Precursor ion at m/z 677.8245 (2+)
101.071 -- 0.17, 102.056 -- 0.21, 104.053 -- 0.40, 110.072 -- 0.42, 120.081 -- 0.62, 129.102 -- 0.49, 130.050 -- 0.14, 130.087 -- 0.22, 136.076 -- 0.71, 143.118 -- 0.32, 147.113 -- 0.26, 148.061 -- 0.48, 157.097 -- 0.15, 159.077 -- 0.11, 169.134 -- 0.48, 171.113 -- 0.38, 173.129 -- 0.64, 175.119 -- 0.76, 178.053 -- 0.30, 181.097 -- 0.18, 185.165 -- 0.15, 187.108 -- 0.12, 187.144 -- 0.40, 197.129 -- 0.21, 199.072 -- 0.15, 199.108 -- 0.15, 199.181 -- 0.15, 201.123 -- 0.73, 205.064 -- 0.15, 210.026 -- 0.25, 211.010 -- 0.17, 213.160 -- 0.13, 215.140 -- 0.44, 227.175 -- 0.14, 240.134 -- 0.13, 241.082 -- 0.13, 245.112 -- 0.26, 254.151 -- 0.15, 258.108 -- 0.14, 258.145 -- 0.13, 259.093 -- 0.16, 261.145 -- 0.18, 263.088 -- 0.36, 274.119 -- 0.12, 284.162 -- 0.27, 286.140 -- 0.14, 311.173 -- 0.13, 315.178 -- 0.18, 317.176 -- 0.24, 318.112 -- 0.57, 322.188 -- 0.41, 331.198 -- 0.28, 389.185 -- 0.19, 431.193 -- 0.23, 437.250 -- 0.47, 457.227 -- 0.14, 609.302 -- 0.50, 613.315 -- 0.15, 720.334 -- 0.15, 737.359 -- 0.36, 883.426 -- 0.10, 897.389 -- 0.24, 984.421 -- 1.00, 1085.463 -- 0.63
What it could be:
1) VGLTSC(cam)QGDYVR (confidence 0.99)
Modified residues: carbamidomethylation on C6; Calculated monoisotopic mass: 1353.6347 Da; Error: -0.2 ppm; Intensity explained: 30%; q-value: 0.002; Specificity: one end was not made by the enzyme
Assigned peaks:
| m/z | ion |
|---|---|
| 175.119 | y1 |
| 437.250 | y3 |
| 609.302 | y5 |
| 737.359 | y6 |
| 897.389 | y7 |
| 984.421 | y8 |
| 1085.463 | y9 |
| 157.097 | b2 |
| 720.334 | y6-NH3 |
| 129.102 | a2 |
| 101.071 | imm(Q) |
| 136.076 | imm(Y) |

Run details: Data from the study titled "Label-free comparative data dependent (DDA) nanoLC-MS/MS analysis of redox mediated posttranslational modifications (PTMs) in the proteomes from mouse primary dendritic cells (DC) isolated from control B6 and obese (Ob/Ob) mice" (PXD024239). The sample under study is from Mus musculus. Digested with trypsin. Tandem mass spectra were obtained on Q Exactive HF.